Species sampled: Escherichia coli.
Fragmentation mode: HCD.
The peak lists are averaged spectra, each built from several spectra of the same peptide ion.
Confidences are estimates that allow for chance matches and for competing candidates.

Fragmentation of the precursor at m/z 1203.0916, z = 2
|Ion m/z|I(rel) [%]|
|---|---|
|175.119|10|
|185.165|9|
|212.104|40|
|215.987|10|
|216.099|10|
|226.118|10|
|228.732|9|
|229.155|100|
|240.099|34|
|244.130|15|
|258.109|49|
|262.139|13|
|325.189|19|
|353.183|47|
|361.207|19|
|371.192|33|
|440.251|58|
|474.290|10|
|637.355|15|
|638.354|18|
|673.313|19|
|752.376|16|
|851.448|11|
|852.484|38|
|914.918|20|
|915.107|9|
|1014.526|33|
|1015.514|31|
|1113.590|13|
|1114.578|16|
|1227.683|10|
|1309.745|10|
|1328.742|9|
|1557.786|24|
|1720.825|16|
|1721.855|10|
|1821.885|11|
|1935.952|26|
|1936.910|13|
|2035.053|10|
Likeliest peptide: EQLVNTYDN[Deamidated]TLVYVDYIVDK (prob. 0.99)
Modified residues: deamidation on N9 | Theoretical neutral mass: 2404.1686 Da | Protein match: Phosphoethanolamine transferase EptA (eptA, P30845) | Position in protein: 415-434
Annotation:
| m/z | ion |
|---|---|
| 216.099 | int. NT |
| 240.099 | b2-18 |
| 244.130 | y2-18 |
| 258.109 | b2 |
| 262.139 | y2 |
| 353.183 | b3-18 |
| 361.207 | y3 |
| 371.192 | b3 |
| 474.290 | y4 |
| 637.355 | y5 |
| 752.376 | y6 |
| 851.448 | y7 |
| 1014.526 | y8 |
| 1015.514 | y8 iso1 |
| 1113.590 | y9 |
| 1114.578 | y9 iso1 |
| 1557.786 | y13 |
| 1720.825 | y14 |
| 1721.855 | y14 iso1 |
| 1821.885 | y15 |
| 1935.952 | y16 |